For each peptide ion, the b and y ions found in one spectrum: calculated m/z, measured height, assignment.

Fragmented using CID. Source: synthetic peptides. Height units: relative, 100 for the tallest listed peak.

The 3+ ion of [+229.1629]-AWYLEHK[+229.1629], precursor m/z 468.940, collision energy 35
188.64[2] y1++
257.17[2] y2++
376.28[100] y1+
378.23[9] y4++
487.29[13] b2+
513.33[99] y2+
515.27[27] b6++
552.81[3] y6++
642.38[31] y3+
650.35[75] b3+
755.46[4] y4+
763.43[48] b4+
892.48[58] b5+

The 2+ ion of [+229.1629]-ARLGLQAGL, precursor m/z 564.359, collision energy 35
189.12[8] y2+
260.16[4] y3+
301.21[3] b1+
314.21[3] b4++
370.75[17] b5++
388.22[2] y4+
414.26[1] y8++
434.78[97] b6++
457.31[14] b2+
470.30[72] b7++
498.81[100] b8++
501.30[1] y5+
627.41[5] b4+
671.41[2] y7+
740.50[12] b5+
827.51[6] y8+
868.56[20] b6+
939.59[7] b7+
996.62[3] b8+

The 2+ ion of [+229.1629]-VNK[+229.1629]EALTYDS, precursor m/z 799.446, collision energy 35
329.24[1] b1+
500.81[12] b5++
557.36[14] b6++
607.88[14] b7++
689.41[7] b8++
746.92[100] b9++
929.58[2] b4+
1000.62[2] b5+
1113.70[3] b6+
1269.65[3] y9+

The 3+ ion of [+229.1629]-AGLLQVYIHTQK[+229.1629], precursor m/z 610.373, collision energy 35
301.21[5] b1+
358.23[5] b2+
376.28[67] y1+
428.27[12] y5++
471.31[23] b3+
504.33[77] y2+
559.33[7] y7++
584.40[19] b4+
605.38[67] y3+
623.36[2] y8++
663.39[42] b10++
679.90[5] y9++
712.46[67] b5+
736.45[7] y10++
742.44[100] y4+
764.96[7] y11++
811.52[81] b6+
855.52[23] y5+
974.59[67] b7+
1018.59[7] y6+
1087.67[72] b8+